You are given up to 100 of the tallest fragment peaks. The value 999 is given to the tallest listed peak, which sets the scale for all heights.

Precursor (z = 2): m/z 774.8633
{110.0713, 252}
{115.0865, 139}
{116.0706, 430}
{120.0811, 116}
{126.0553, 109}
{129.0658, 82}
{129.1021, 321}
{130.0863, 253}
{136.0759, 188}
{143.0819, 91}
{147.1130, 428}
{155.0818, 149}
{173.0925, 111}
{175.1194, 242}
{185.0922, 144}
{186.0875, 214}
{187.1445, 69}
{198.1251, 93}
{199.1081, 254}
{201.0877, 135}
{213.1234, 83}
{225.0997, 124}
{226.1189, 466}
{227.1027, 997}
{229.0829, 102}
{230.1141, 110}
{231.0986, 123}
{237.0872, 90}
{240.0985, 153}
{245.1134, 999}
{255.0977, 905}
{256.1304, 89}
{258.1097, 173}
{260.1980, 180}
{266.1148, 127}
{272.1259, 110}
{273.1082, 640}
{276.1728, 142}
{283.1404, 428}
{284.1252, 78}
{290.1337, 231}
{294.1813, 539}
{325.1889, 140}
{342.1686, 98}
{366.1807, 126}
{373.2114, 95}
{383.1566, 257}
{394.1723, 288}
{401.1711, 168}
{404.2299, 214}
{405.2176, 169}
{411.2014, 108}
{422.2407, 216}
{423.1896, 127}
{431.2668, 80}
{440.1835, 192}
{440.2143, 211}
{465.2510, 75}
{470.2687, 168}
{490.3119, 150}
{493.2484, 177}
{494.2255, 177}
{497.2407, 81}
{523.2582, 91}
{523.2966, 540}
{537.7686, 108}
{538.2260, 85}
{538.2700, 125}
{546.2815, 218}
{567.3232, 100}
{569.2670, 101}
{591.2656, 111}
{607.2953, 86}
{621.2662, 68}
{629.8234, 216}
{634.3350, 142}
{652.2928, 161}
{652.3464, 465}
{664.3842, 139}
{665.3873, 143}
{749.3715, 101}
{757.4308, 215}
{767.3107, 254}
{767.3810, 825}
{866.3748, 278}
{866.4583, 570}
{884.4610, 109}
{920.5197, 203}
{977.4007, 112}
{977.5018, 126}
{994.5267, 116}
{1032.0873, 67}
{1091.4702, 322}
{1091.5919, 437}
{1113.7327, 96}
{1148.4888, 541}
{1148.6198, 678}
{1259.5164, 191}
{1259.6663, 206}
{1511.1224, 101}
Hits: {"(+42.01)-TEQGPQVDETQFK": "high"}
PTMs: acetylation on the N-terminus
Calculated monoisotopic mass: 1547.7104 Da
Precursor error: +1.1 ppm
Source protein: Aldehyde dehydrogenase, mitochondrial (ALDH2, P05091)
Species: Homo sapiens
Neutral mass: 1547.712 Da
Ion assignments: a1 at 116.0706; imm. F at 120.0811; y1-H2O at 129.1021; y1-NH3 at 130.0863; y1 at 147.1130; a2 at 245.1134; b2-H2O at 255.0977; b2 at 273.1082; y2-H2O at 276.1728; internal QGP at 283.1404; y2 at 294.1813; internal PQV at 325.1889; b3-H2O at 383.1566; b3 at 401.1711; y3-H2O at 404.2299; y3-NH3 at 405.2176; internal QGPQ at 411.2014; y3 at 422.2407; b4-H2O at 440.1835; internal PQVD at 440.2143

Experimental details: The sample is from Homo sapiens. Sample details: clinical group: histologically normal; time: adult; material: adrenal gland; extract: SDS-PAGE gel protein fractionation; method: gel fractionation, LTQ Orbitrap Elite; fraction: 14. The proteins were cleaved with trypsin. Fragmentation type: HCD.